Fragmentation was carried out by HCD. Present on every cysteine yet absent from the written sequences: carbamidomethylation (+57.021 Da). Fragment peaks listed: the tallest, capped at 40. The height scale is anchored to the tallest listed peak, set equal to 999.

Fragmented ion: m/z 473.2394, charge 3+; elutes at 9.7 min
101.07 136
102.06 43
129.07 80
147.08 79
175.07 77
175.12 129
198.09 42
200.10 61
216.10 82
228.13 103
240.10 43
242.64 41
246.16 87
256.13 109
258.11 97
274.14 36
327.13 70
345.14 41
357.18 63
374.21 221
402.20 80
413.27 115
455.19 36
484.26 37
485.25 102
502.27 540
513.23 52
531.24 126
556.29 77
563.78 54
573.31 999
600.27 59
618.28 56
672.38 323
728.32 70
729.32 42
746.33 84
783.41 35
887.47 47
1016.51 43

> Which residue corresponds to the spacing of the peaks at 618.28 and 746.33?
Gap: 128.05 | Match: glutamine (Q) | Residue mass: 128.06

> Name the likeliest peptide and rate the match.
1. SSVQESQVAQQAR (prob. 99%)

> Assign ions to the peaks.
* 175.12 = y1
* 246.16 = y2
* 374.21 = y3
* 502.27 = y4
* 573.31 = y5
* 672.38 = y6
* 887.47 = y8
* 1016.51 = y9
* 175.07 = b2
* 274.14 = b3
* 402.20 = b4
* 531.24 = b5
* 618.28 = b6
* 746.33 = b7
* 484.26 = y4-H2O
* 485.25 = y4-NH3
* 556.29 = y5-NH3
* 783.41 = y7-NH3
* 563.78 = y10-H2O^2
* 256.13 = b3-H2O
* 513.23 = b5-H2O
* 600.27 = b6-H2O
* 728.32 = b7-H2O
* 147.08 = a2
* 198.09 = internal-SQ-H2O
* 200.10 = internal-AQ
* 216.10 = internal-SQ
* 228.13 = internal-VQ
* 240.10 = internal-QE-H2O
* 258.11 = internal-QE
* 327.13 = internal-QES-H2O
* 345.14 = internal-QES
* 101.07 = immonium Q
* 102.06 = immonium E

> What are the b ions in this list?
b2, b3, b4, b5, b6 and b7.

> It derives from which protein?
Apolipoprotein C-III (APOC3, P02656), residues 48 to 60.

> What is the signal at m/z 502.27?
The m/z 502.27 peak is y4, meaning the last 4 residues (QQAR), charge 1+.

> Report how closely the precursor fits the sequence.
Error +0.5 ppm vs. calculated m/z 473.2392.